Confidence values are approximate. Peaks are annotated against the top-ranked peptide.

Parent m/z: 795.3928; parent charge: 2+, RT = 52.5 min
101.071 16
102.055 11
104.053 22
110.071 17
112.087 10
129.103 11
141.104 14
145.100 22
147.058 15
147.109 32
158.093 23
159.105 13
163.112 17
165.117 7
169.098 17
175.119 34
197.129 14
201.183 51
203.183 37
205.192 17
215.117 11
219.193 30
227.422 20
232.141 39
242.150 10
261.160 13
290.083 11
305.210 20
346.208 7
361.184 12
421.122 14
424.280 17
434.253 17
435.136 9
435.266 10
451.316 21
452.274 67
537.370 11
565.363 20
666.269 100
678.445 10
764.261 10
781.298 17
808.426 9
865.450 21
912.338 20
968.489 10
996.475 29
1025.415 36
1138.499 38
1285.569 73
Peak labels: 175.119: y1 +R, 232.141: y2 +G, 361.184: y3 +E, 666.269: y5 +C(+71.04)M, 781.298: y6 +D, 912.338: y7 +M, 1025.415: y8 +L, 1138.499: y9 +I, 452.274: b1 +(+304.21)-F, 565.363: b2 +I, 678.445: b3 +L, 158.093: y1-NH3, 215.117: y2-NH3, 764.261: y6-NH3, 424.280: a1, 537.370: a2, 421.122: int(MDC(+71.04)), 435.136: int(C(+71.04)ME), 102.055: immonium E, 104.053: immonium M, 112.087: immonium R-NH3, 305.210: cleaved tag
Peptide call: (+304.21)-FILMDC(+71.04)MEGR
Certainty: likely
Precursor neutral mass: 1588.771 Da

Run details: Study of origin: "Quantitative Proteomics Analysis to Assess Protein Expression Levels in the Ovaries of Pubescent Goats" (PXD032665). The sample under study is from Capra hircus. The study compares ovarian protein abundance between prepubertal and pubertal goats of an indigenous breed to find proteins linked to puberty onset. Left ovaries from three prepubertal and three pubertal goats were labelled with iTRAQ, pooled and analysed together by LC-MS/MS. Sample conditions: strain: Anhui white goat; material: ovary; itraq mix: prepubertal and pubertal ovaries. Cleavage enzyme: trypsin. Instrument for these spectra: Q Exactive HF.